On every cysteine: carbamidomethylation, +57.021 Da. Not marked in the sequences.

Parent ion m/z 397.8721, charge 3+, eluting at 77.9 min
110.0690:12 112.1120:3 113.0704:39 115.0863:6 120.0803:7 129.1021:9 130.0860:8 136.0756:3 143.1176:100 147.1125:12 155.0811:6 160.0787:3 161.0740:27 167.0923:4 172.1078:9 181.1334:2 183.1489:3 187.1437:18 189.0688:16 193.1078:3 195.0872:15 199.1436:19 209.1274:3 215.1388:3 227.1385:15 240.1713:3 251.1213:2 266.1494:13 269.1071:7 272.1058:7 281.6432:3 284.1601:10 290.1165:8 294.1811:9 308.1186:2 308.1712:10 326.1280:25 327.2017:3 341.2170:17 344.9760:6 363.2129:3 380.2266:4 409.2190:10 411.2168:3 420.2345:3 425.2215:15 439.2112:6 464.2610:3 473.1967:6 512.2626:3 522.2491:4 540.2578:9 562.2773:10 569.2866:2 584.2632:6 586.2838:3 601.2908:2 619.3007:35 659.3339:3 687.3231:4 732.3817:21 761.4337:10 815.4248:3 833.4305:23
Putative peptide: GLGMTLGHMFK
Posterior probability: 99%
PTMs: none
Formula: C53H86N14O13S2
Share of listed intensity explained: 51%
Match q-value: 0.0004
From protein: 4Fe-4S ferredoxin-type domain-containing protein (g.20468, A0A1B6GXA0)
Protein positions: 72-82
Observed mass: 1190.594 Da
Residues the ladder does not order: G1-M4
What each peak is:
mz,ion
147.1125,y1
294.1811,y2
425.2215,y3
562.2773,y4
281.6432,y4^2
619.3007,y5
732.3817,y6
833.4305,y7
129.1021,y1-H2O
130.0860,y1-NH3
815.4248,y7-H2O
143.1176,a2
272.1058,int. GMT-H2O
290.1165,int. GMT
308.1712,int. LGH
326.1280,int. GHM
409.2190,int. TLGH
439.2112,int. LGHM
473.1967,int. GHMF
110.0690,H immonium
120.0803,F immonium

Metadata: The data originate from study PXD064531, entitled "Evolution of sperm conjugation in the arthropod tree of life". The protein sample was treated with trypsin for digestion. Analysis was carried out on Orbitrap Fusion Lumos.